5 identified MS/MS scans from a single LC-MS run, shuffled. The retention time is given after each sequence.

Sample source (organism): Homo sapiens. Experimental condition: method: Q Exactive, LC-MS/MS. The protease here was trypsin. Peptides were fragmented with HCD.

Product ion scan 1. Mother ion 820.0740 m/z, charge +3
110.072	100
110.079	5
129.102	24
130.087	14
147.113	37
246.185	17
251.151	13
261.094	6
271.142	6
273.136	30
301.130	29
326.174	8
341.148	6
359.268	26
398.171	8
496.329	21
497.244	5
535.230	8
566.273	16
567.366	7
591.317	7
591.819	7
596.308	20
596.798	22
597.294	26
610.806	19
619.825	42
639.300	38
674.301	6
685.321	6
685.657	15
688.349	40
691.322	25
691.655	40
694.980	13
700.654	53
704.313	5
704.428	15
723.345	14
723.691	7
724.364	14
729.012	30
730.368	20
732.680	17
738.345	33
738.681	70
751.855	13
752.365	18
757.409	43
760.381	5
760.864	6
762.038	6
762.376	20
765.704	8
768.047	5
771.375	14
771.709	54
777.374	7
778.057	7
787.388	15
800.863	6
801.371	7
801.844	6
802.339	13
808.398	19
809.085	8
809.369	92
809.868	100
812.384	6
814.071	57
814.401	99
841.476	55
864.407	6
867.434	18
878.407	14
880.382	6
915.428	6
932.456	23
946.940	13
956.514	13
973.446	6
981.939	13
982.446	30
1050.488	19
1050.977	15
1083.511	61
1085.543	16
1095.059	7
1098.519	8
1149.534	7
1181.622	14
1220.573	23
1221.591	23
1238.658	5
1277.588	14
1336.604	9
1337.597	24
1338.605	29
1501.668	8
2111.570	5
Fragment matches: y1+ +K (147.113); y2+ +V (246.185); y3+ +L (359.268); y4+ +H (496.329); y5+ +A (567.366); y6+ +H (704.428); y7+ +H (841.476); y8+ +N[Deamidated] (956.514); y10+ +PQ (1181.622); y10++ (591.317); y11+ +G (1238.658); y11++ (619.825); y12++ +H (688.349); y20+++ (768.047); b3+ +VGN (271.142); b6+ +PLD (596.308); b8+ +RD (867.434); b10+ +TD (1083.511); b11+ +H (1220.573); b12+ +G (1277.588); b12++ (639.300); b14++ +PQ (751.855); b15++ +N[Deamidated] (809.369); b18++ +HHA (981.939); b19++ +H (1050.488); y1-NH3+ (130.087); y14-H2O++ (787.388); y19-H2O++ (1085.543); b15-NH3++ (800.863); b18-NH3++ (973.446); b20-NH3++ (1098.519); a2+ (129.102); precursor-H2O+++ (814.071); precursor-NH3+++ (814.401); int(HL) (251.151); int(PLD) (326.174); int(PQN[Deamidated]) (341.148); int(GPQN[Deamidated]) (398.171); imm H (110.072); y10++ iso1 (591.819); b15-NH3++ iso1 (801.371); b15++ iso1 (809.868)
ID: VGNPLDRDTDHGPQN[Deamidated]HHAHLVK - secure, 99%
RT (min): 48.8

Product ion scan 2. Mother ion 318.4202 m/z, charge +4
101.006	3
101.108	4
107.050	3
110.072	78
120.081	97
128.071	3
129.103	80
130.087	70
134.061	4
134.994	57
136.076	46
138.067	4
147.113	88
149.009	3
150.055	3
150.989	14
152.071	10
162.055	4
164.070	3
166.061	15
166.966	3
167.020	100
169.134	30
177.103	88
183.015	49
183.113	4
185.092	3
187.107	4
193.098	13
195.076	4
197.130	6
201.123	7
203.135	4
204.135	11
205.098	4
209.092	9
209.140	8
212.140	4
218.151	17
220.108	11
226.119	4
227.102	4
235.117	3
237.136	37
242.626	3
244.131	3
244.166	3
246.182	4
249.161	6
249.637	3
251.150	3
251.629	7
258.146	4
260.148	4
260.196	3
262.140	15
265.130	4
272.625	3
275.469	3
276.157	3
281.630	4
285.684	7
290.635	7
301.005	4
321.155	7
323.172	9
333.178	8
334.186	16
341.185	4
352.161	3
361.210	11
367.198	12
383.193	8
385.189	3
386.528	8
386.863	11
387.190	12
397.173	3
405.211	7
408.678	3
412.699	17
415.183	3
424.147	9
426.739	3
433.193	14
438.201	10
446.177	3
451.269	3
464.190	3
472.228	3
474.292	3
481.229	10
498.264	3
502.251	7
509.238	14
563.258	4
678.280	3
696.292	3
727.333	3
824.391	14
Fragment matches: y1+ +K (147.113); y2+ +N[Deamidated] (262.140); y3+ +V (361.210); y4+ +H (498.264); y4++ (249.637); y6+ +ND (727.333); y7+ +P (824.391); y7++ (412.699); y7+++ (275.469); y8++ +H (481.229); y8+++ (321.155); y10+++ +PV (386.528); y1-H2O+ (129.103); y1-NH3+ (130.087); y2-H2O+ (244.131); y8-H2O++ (472.228); int(PVH) (334.186); int(DHV) (352.161); int(HPND) (464.190); int(PNDHV) (563.258); imm K (101.108); imm H (110.072)
ID: IPVHPNDHVN[Deamidated]K - secure, 99%
RT (min): 32.6

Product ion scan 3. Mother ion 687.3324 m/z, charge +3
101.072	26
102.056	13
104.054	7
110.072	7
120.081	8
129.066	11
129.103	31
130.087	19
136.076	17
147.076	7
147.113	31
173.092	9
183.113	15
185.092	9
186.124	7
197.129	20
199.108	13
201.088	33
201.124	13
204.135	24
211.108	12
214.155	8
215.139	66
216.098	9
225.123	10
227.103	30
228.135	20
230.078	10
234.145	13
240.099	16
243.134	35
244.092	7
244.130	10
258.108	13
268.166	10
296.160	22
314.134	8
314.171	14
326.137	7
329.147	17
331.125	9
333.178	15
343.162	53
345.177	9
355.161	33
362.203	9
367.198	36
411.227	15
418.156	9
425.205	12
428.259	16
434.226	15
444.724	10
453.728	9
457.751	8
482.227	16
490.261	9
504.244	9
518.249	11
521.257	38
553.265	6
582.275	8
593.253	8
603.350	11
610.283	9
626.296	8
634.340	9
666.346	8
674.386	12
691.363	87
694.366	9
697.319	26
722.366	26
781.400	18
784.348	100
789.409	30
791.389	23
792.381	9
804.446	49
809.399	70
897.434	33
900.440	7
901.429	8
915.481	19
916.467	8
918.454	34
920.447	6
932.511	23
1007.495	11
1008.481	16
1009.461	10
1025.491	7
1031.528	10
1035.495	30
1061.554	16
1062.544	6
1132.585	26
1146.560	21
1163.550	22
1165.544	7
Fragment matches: y1+ +K (147.113); y2+ +G (204.135); y3+ +Y (367.198); y4+ +D (482.227); y5+ +Q (610.283); y6+ +S (697.319); y7+ +S (784.348); y8+ +I (897.434); y9+ +Q (1025.491); y11++ +PE (626.296); b4+ (428.259); b6+ +YM (722.366); b7+ +S (809.399); b8++ +P (453.728); b9+ +E (1035.495); b9++ (518.249); b10+ +Q (1163.550); b10++ (582.275); y1-H2O+ (129.103); y1-NH3+ (130.087); y2-H2O+ (186.124); y5-NH3+ (593.253); y9-H2O++ (504.244); b7-H2O+ (791.389); b7-NH3+ (792.381); b8-H2O++ (444.724); a7+ (781.400); a9+ (1007.495); int(SPE) (314.134); int(SQD) (331.125); int(PEQ) (355.161); int(SSQD) (418.156); imm Q (101.072); imm E (102.056); imm M (104.054); imm Y (136.076)
ID: GTLRYMSPEQISSQDYGK - secure, 99%
RT (min): 93.6

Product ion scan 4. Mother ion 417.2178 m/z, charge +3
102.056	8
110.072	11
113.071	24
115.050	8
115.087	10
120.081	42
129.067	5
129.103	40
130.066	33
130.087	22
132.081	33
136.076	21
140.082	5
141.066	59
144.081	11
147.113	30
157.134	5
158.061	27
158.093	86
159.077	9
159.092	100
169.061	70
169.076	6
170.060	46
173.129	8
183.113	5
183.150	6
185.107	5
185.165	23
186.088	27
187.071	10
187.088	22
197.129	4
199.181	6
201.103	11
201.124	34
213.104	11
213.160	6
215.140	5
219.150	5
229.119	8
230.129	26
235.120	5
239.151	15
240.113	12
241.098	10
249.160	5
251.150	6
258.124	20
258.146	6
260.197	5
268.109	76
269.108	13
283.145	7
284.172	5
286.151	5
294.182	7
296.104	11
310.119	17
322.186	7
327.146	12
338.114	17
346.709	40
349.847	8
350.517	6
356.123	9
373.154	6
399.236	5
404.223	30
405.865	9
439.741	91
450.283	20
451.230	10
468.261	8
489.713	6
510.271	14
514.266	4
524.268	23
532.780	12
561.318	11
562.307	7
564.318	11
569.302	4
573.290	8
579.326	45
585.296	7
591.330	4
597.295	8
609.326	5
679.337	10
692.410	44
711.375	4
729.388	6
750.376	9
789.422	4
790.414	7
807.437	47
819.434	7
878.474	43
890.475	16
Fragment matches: y1+ +K (147.113); y2+ +F (294.182); y3+ +R (450.283); y4+ +E (579.326); y5+ +I (692.410); y5++ (346.709); y6+ +D (807.437); y6++ (404.223); y7+ +A (878.474); y7++ (439.741); y8++ +W (532.780); b2+ +NA (186.088); y1-H2O+ (129.103); y1-NH3+ (130.087); y4-H2O+ (561.318); y6-H2O+ (789.422); y6-NH3+ (790.414); y8-NH3++ (524.268); b2-NH3+ (169.061); a2+ (158.093); int(AD-CO) (159.077); int(AD) (187.071); int(DI-CO) (201.124); int(DI) (229.119); int(AW-CO) (230.129); int(AW) (258.124); int(ER) (286.151); int(WAD) (373.154); int(IER) (399.236); int(DIER) (514.266); imm E (102.056); imm F (120.081); imm W (159.092)
ID: NAWADIERFK - secure, 99%
RT (min): 107.6

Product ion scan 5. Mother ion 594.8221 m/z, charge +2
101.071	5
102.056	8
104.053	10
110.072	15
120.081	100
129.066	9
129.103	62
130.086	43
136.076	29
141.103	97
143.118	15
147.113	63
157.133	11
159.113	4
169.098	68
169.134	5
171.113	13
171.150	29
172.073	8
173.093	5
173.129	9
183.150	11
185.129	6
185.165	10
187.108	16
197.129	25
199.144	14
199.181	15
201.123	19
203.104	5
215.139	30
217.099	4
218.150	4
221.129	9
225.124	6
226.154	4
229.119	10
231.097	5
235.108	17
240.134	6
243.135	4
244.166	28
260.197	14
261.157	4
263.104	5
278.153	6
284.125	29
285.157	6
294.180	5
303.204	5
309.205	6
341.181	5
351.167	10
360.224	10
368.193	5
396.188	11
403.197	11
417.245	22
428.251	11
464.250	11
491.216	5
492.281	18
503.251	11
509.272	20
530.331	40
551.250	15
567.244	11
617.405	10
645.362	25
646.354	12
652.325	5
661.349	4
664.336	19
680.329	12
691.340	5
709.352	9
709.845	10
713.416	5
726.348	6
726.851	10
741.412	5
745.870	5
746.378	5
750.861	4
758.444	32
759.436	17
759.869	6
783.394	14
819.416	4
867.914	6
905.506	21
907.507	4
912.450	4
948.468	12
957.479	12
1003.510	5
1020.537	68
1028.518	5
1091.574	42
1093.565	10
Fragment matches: y1+ +K (147.113); y3+ +GV (303.204); y4+ +G (360.224); y5+ +G (417.245); y6+ +L (530.331); y7+ +D (645.362); y8+ +L (758.444); y9+ +F (905.506); y10+ +N[Deamidated] (1020.537); y11+ +A (1091.574); b2+ +PA (169.098); b3+ +N[Deamidated] (284.125); y1-H2O+ (129.103); y1-NH3+ (130.086); y8-NH3+ (741.412); y10-NH3+ (1003.510); a2+ (141.103); int(LG-CO) (143.118); int(LG) (171.113); int(GGG) (172.073); int(LD-CO) (201.123); int(LD) (229.119); int(N[Deamidated]F-CO) (235.108); int(N[Deamidated]F) (263.104); int(LGGG) (285.157); int(N[Deamidated]FLD) (491.216); imm F (120.081)
ID: PAN[Deamidated]FLDLGGGVK - probable, 90%
RT (min): 142.5